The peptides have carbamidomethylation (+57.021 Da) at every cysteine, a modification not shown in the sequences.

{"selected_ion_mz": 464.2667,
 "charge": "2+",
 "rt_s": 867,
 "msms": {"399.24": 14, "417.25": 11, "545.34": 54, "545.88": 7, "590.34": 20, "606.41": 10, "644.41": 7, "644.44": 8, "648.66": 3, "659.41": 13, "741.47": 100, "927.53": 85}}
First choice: DAPVKELR
Match confidence: high
Alternative assignments: none close
Theoretical neutral mass: 926.5185 Da
Error: +0.3 ppm
Share of listed intensity explained: 82%
Backbone bonds with an ion: 4 of 7
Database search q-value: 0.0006
Residues the ladder does not order: D1-A2, E6-R8
Identified fragments: 417.25: y3 +ELR; 545.34: y4 +K; 644.41: y5 +V; 741.47: y6 +P; 399.24: y3-H2O; 927.53: parent

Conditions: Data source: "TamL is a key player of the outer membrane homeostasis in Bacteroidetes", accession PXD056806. The sample was sourced from Flavobacterium johnsoniae. Experimental condition: medium: CYE medium. For digestion, trypsin was used. MS/MS acquired on timsTOF Pro.